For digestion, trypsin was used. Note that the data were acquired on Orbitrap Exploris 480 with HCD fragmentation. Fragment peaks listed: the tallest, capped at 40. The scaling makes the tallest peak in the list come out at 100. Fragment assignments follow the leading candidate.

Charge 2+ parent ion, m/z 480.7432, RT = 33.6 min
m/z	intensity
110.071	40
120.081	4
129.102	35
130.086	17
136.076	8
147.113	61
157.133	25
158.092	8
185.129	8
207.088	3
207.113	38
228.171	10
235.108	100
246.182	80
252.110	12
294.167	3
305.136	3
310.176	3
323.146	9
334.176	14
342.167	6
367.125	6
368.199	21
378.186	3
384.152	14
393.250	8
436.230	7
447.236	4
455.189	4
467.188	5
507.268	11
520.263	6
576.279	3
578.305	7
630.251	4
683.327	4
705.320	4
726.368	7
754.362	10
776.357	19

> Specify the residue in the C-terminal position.
The residue is lysine (K).

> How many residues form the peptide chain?
8 residues in total.

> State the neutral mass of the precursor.
The m/z less the proton mass (1.00728), all multiplied by 2, is 959.472 Da.

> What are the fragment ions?
y1+ +K (147.113) | y2+ +Y (310.176) | y3+ +H (447.236) | y4+ +E (576.279) | y5+ +E (705.320) | y6+ +A (776.357) | b2+ +AL (185.129) | y1-H2O+ (129.102) | y1-NH3+ (130.086) | a2+ (157.133) | a3+ (228.171) | internal AEEH (467.188) | imm(H) (110.071) | imm(Y) (136.076)

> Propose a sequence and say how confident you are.
1. ALAEEHYK | 0.99

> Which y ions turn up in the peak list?
y1, y2, y3, y4, y5 and y6.

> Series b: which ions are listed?
b2.